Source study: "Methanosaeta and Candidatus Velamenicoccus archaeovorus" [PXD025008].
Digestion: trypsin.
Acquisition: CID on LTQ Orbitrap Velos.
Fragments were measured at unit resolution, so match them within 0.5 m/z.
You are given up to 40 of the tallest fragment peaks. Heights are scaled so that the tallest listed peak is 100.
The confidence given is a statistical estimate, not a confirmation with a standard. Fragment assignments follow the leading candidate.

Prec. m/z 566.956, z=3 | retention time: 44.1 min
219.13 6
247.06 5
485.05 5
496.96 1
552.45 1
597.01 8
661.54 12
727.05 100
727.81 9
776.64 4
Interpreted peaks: 597.01 (y11^2), 661.54 (y12^2), 727.05 (y13^2), 485.05 (y13^3), 776.64 (y14^2), 247.06 (b2), 219.13 (a2)
Matches: {"FVMEAEGGAIEVYRK": "high"}
PTMs: none
Molecular formula: C76H119N19O23S
Theoretical neutral mass: 1697.8447 Da
Explained intensity: 92%
Bonds covered: 4 of 14
Observed mass: 1697.846 Da
Order not shown by the fragments: A5-K15